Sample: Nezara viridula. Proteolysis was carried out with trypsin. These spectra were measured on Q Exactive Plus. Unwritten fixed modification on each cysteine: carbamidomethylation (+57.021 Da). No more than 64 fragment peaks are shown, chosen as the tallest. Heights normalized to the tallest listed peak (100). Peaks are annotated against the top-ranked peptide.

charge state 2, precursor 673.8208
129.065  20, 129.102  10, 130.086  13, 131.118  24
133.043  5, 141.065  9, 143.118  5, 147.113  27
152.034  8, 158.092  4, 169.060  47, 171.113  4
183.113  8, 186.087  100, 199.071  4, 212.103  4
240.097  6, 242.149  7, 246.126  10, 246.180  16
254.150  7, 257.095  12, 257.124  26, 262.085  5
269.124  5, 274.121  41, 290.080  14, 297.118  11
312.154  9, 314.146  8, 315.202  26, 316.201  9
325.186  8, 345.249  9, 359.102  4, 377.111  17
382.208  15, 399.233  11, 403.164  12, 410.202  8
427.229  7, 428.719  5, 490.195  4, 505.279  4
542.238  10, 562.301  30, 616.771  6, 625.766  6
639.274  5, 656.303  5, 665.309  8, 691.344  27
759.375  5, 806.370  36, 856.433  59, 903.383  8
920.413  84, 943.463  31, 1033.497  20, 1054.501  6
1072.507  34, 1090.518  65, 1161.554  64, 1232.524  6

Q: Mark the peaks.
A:
ion	m/z
AG internal	129.065
y1-H2O	129.102
y1-NH3	130.086
imm(C(cam))	133.043
GL-CO internal	143.118
y1	147.113
a2	158.092
b2-NH3	169.060
GL internal	171.113
b2	186.087
b3-NH3	240.097
AGL internal	242.149
y2	246.180
b3	257.124
b4-NH3	297.118
b4	314.146
y3	345.249
a5	399.233
b5-NH3	410.202
b5	427.229
y4	505.279
y5	562.301
b7-NH3	639.274
b7	656.303
p-NH3 2+	665.309
y6	691.344
y7	806.370
y8-NH3	903.383
y8	920.413
y9	1033.497
y10-H2O	1072.507
y10	1090.518
y11	1161.554

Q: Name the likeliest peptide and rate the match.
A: GQAGLNDEGCVVK
ID confidence: 0.99
Alternatives: nothing close

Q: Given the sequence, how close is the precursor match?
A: m/z (calc) = 673.8221; error = -1.9 ppm.

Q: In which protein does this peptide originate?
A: RRM domain-containing protein (NEZAVI_LOCUS13566, A0A9P0HPG4), residues 2 to 14.

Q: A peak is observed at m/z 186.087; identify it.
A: At m/z 186.087: b2, corresponding to the first 2 residues (GQ), charge 1+.